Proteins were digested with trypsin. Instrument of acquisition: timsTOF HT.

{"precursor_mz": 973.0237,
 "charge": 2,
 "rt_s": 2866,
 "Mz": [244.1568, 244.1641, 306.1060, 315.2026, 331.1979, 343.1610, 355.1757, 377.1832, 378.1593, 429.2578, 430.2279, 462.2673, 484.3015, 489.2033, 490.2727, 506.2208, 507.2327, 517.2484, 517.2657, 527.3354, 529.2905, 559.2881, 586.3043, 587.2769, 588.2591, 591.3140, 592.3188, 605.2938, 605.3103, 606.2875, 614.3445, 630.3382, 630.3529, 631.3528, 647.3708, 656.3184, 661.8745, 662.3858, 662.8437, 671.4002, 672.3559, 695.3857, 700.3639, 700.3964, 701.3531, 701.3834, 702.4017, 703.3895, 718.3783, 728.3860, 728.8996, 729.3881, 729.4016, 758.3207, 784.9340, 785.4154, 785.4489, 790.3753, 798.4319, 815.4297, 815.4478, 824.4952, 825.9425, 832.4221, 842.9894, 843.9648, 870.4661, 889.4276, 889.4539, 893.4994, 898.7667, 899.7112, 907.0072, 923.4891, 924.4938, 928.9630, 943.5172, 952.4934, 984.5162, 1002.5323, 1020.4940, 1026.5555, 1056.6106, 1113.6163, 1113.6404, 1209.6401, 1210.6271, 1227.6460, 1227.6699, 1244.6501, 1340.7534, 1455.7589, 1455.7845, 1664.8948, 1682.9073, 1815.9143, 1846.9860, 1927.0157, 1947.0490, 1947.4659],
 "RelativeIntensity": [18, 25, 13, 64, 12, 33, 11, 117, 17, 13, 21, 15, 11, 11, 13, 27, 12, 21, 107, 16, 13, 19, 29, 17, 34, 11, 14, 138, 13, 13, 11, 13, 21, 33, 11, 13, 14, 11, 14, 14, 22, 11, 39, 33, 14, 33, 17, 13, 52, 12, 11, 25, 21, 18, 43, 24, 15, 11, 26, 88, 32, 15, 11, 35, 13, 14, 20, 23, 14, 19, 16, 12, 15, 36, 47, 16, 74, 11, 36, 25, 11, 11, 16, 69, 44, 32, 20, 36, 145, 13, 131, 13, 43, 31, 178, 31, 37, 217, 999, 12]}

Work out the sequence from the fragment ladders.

Given a precursor m/z of 973.0237 and a charge of 2+, the neutral mass equals 1944.033 Da.

y ladder, read from the C-terminal end, beginning with water plus a proton (19.018):
y2 244.1641: +225.1463 = possibly K + P (order not shown)
y3 315.2026: +71.0385 = A
y4 430.2279: +115.0253 = perhaps D
y5 517.2657: +87.0378 = S
y6 630.3529: +113.0872 = L/I
y7 701.3834: +71.0305 = A
y8 815.4297: +114.0463 = N
y9 943.5172: +128.0875 = K
y10 1056.6106: +113.0934 = L/I
y11 1113.6163: +57.0057 = G
y12 1227.6699: +114.0536 = N
y13 1340.7534: +113.0835 = L/I
y14 1455.7845: +115.0311 = D
y16 1682.9073: +227.1228 = possibly A + R, or L/I + N, or Q + V (order not shown)
The gap from the last y ion to the whole peptide (MH+) is 262.13, which corresponds to possibly V + Y (order not shown)

The b ladder begins at 1.007 (a proton) and is read from the N-terminus:
b(n) 377.1832: +376.1759 = a gap, left open
b(n) 490.2727: +113.0895 = L/I
b(n) 605.2938: +115.0211 = D
b(n) 718.3783: +113.0845 = L/I
b(n) 832.4221: +114.0438 = N
b(n) 889.4539: +57.0318 = G
b(n) 1002.5323: +113.0784 = L/I

Across the two ladders, b 377.1832 to the complement of y 1682.9073: 114.04 = N

What the steps support is <262.13>NLDLNGLKNALS<115.0253>A<225.1463>; they leave the rest open. L stands for leucine or isoleucine, which have the same mass.

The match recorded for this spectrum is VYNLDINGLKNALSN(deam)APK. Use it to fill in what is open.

VY accounts for the 262.13 gap (calc. 262.132).
N(deam) accounts for the 115.0253 gap (calc. 115.027).
PK accounts for the 225.1463 gap (calc. 225.148).
Whole peptide: calculated 1944.032 Da, measured 1944.033.

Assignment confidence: 99%
Fragment ions: 1682.9073 = y16 | 1227.6699 = y12 | 605.2938 = b5 | 1340.7534 = y13 | 377.1832 = b3 | 517.2657 = y5 | 815.4297 = y8 | 943.5172 = y9 | 1113.6163 = y11 | 315.2026 = y3 | 718.3783 = b6 | 784.9340 = y15^2 | 1455.7845 = y14 | 700.3639 = b6-H2O | 923.4891 = y17^2 | 1227.6460 = b11-NH3 | 984.5162 = b9-H2O | 832.4221 = b7 | 588.2591 = b5-NH3 | 343.1610 = internal NLD | 701.3834 = y7 | 1209.6401 = y12-H2O | 1664.8948 = y16-H2O | 244.1641 = y2 | 1002.5323 = b9 | 630.3529 = y6 | 430.2279 = y4 | 1210.6271 = y12-NH3 | 587.2769 = b5-H2O | 1056.6106 = y10 | 661.8745 = y13-H2O^2 | 889.4539 = b8 | 701.3531 = b6-NH3 | 490.2727 = b4 | 1244.6501 = b11 | 728.3860 = y14^2 | 614.3445 = y12^2